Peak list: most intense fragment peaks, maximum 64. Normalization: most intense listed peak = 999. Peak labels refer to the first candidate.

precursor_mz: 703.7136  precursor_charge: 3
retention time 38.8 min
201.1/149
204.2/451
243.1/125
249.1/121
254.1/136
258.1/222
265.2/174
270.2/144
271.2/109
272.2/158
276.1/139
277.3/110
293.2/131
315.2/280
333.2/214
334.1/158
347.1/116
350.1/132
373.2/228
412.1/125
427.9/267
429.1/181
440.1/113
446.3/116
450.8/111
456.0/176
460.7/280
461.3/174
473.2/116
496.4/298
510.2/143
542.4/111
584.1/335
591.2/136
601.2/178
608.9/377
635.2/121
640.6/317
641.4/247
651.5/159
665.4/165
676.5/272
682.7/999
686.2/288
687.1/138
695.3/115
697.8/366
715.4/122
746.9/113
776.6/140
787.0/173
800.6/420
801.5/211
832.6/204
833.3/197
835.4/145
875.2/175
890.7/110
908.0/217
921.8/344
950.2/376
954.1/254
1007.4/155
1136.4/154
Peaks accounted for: {"y2": 204.2, "b2": 254.1, "y3-H2O": 315.2, "y3": 333.2, "y4": 446.3, "b9(2+)": 510.2, "b10(2+)": 584.1, "b11(2+)": 640.6, "y13(2+)": 695.3, "b13(2+)": 746.9, "b15(2+)": 832.6}
Proposed sequence: RPRPNVAEVM[Oxidation]NIVGNIEGK, confident
Formula: C89H153N29O28S
Error: +1.4 ppm
Explained intensity: 18%
Cleavages seen: 9 of 18
Protein: Ribose-phosphate pyrophosphokinase (prs, P14193)
Residues: 200-218
Neutral mass: 2108.119 Da

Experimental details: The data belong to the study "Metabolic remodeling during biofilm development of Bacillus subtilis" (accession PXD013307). Derived from Bacillus subtilis subsp. subtilis NCIB 3610 = ATCC 6051 = DSM 10. Recorded for this sample: strain: NCIB 3610; material: pellicle biofilm cells; time: 32 h. Proteins were digested with trypsin. Fragmentation used: HCD. Fragment masses are of low resolution, good to about 0.5 m/z.